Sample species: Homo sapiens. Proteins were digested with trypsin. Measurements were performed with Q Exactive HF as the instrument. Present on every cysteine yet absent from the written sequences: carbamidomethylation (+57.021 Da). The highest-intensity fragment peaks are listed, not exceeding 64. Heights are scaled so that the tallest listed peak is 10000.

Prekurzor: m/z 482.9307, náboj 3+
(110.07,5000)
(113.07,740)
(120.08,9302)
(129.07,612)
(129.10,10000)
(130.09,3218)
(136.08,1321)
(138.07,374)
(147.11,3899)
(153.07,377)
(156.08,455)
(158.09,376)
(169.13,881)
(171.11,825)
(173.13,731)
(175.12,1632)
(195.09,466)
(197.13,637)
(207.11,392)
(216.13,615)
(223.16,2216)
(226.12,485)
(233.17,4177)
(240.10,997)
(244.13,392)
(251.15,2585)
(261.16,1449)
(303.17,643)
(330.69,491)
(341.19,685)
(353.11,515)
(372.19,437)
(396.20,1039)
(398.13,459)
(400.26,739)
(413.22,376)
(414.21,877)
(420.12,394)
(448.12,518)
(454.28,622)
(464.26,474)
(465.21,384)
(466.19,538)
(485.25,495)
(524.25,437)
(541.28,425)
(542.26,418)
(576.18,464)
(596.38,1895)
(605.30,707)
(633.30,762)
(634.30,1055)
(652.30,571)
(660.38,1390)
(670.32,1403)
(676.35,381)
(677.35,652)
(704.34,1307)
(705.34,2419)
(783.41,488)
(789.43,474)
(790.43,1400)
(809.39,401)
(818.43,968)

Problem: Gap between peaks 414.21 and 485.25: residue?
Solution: The spacing of 71.04 matches alanine (A), whose residue mass is 71.04.

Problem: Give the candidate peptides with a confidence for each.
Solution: HLYASSKPVM[Oxidation]GLK (99%)

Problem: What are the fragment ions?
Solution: 147.11 y1, 464.26 y4, 660.38 y6, 330.69 y6++, 251.15 b2, 414.21 b3, 485.25 b4, 129.10 y1-H2O, 130.09 y1-NH3, 400.26 y4-CH4SO, 596.38 y6-CH4SO, 396.20 b3-H2O, 223.16 a2, 303.17 internal SSK, 110.07 imm. H, 136.08 imm. Y